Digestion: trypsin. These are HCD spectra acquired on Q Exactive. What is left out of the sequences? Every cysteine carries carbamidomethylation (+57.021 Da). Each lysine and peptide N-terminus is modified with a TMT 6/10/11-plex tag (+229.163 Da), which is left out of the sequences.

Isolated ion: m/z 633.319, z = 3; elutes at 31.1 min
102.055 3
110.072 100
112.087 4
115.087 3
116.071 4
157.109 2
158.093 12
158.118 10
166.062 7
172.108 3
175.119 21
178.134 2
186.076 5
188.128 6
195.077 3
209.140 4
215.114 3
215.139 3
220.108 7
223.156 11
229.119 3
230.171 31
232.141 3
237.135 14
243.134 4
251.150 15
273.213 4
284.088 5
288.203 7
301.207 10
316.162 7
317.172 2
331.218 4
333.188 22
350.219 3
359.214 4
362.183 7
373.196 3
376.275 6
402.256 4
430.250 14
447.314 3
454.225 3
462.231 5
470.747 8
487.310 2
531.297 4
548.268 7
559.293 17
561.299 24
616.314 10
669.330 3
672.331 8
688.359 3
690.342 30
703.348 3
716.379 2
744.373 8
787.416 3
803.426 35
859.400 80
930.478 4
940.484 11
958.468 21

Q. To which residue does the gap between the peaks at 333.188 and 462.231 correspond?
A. Difference 129.043, in line with glutamate (E) (residue mass 129.043).

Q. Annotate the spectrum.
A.
m/z 175.119: y(1)
m/z 232.141: y(2)
m/z 333.188: y(3)
m/z 462.231: y(4)
m/z 561.299: y(5)
m/z 690.342: y(6)
m/z 803.426: y(7)
m/z 940.484: y(8)
m/z 470.747: y(8) 2+
m/z 301.207: b(1)
m/z 430.250: b(2)
m/z 559.293: b(3)
m/z 616.314: b(4)
m/z 744.373: b(5)
m/z 859.400: b(6)
m/z 958.468: b(7)
m/z 548.268: b(8) 2+
m/z 669.330: b(10) 2+
m/z 157.109: y(1)-H2O
m/z 158.093: y(1)-NH3
m/z 215.114: y(2)-NH3
m/z 316.162: y(3)-NH3
m/z 672.331: y(6)-H2O
m/z 273.213: a(1)
m/z 402.256: a(2)
m/z 531.297: a(3)
m/z 716.379: a(5)
m/z 930.478: a(7)
m/z 209.140: int. VH-CO
m/z 215.139: int. LE-CO
m/z 223.156: int. HL-CO
m/z 229.119: int. EV
m/z 237.135: int. VH
m/z 243.134: int. LE
m/z 251.150: int. HL
m/z 350.219: int. VHL
m/z 102.055: E immonium
m/z 110.072: H immonium
m/z 112.087: R-NH3 immonium
m/z 230.171: cleaved tag

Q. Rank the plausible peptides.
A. {"AEEGQDVHLEVETGR": "almost certain, 99%"}

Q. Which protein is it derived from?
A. Obscurin-like protein 1 (Obsl1, D3YYU8), residues 1368 to 1382.

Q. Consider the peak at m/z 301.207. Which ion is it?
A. m/z 301.207 is identified as b(1), representing the first residue (A), charge 1+.

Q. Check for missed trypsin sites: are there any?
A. No.